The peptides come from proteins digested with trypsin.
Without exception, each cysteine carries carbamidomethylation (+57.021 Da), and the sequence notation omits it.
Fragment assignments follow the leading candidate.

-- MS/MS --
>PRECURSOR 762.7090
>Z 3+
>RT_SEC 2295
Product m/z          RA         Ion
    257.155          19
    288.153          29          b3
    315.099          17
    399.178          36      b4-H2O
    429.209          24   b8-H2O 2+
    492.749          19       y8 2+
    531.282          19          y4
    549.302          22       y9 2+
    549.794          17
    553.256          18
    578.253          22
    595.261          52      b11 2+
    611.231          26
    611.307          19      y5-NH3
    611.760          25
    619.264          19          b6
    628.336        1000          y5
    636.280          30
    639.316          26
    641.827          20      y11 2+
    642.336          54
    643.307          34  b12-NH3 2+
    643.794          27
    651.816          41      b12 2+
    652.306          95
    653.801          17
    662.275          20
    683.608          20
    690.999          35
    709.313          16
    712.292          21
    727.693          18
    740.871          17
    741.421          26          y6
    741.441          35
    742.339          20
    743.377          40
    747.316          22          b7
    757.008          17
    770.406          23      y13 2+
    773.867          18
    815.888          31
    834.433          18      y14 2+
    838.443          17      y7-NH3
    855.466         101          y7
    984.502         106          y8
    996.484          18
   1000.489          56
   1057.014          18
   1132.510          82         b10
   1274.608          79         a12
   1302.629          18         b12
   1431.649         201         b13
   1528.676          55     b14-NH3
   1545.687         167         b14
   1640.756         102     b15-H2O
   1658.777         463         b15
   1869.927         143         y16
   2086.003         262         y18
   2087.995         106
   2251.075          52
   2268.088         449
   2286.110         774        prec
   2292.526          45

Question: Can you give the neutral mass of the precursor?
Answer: 2285.105 Da; that is (m/z − 1.00728) times 3.

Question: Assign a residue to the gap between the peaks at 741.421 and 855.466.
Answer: Gap: 114.045 | Match: asparagine (N) | Residue mass: 114.043

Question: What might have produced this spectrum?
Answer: SLSESDQKEQGIENLPENLR (prob. 99%)

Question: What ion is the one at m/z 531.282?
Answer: It is y4 at m/z 531.282: the last 4 residues (ENLR), charge 1+.

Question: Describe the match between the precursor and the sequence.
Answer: The calculated value is m/z 762.7118, and the resulting error is -3.7 ppm.

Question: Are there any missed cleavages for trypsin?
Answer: 1 found, after K8.

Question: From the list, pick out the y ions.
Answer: y4, y5, y6, y7, y8, y9, y11, y13, y14, y16 and y18.